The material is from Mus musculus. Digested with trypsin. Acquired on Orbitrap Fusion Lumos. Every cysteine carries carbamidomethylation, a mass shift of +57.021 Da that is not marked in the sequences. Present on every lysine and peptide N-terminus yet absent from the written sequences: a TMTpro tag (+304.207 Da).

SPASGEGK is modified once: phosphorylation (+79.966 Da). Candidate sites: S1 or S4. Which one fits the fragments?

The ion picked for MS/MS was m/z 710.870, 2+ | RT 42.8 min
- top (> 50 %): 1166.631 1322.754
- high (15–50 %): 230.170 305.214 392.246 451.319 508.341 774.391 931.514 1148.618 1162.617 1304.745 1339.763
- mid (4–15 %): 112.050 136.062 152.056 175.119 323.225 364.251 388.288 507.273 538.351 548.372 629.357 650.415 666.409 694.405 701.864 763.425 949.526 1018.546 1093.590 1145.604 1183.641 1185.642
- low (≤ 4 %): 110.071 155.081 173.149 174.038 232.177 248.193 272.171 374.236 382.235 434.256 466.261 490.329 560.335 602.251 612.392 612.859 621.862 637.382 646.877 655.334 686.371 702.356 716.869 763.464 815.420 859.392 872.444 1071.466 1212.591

Assigned site S4: SPAS(ph)GEGK. A fit to b1 at 392.246 and b3 at 560.335 is obtained with S4 and not with S1.

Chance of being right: 99%
Annotation:
| m/z | ion |
|---|---|
| 305.214 | cleaved tag |
| 364.251 | a1 |
| 392.246 | b1 |
| 451.319 | y1 |
| 466.261 | y7-H3PO4++ |
| 490.329 | y2-H2O |
| 508.341 | y2 |
| 560.335 | b3 |
| 629.357 | b4-H3PO4 |
| 637.382 | y3 |
| 694.405 | y4 |
| 701.864 | prec-H2O++ |
| 702.356 | prec-NH3++ |
| 763.425 | y5-H3PO4 |
| 815.420 | b6-H3PO4 |
| 872.444 | b7-H3PO4 |
| 931.514 | y7-H3PO4 |